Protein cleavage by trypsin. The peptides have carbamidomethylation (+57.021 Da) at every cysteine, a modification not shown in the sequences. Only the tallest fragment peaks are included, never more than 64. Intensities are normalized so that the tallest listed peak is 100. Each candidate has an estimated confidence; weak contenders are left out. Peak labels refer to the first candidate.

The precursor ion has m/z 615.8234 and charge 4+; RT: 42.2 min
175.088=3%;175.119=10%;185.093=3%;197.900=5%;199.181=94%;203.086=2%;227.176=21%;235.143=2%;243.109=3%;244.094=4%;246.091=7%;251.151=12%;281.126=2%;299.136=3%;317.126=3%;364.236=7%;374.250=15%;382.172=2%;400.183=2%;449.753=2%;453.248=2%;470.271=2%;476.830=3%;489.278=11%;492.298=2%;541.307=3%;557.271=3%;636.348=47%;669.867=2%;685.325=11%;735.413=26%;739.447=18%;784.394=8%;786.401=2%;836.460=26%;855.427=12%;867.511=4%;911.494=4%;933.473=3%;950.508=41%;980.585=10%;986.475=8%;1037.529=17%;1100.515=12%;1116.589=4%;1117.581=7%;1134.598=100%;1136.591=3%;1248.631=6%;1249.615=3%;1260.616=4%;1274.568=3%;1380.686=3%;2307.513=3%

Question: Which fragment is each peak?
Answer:
y1 +R	175.12
y3 +AK	374.25
y4 +D	489.28
y5 +F	636.35
y6 +V	735.41
y7 +T	836.46
y8 +N	950.51
y9 +S	1037.53
y10 +P	1134.60
y11 +N	1248.63
b2 +LI	227.18
b6	541.31
b9 +KNQ	911.49
y8-NH3	933.47
y10-H2O	1116.59
y10-NH3	1117.58
a2	199.18
internal PS	185.09
internal AM	203.09
internal NQ	243.11
internal GDA	244.09
internal MN	246.09
internal NPS-H2O	281.13
internal NPS	299.14
internal AMN	317.13
internal PSNT	400.18
internal KNQV	470.27

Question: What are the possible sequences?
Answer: LIGDAAKNQVAMNPSNTVFDAKR
Chance of being right: 99%

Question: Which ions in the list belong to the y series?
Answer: y1, y3, y4, y5, y6, y7, y8, y9, y10 and y11.

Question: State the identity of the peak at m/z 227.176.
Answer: At m/z 227.176: b2, corresponding to the first 2 residues (LI), charge 1+.

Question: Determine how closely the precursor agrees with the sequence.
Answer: Calculation gives m/z 615.8220, hence an error of +2.2 ppm.

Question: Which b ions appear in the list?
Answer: b2, b6 and b9.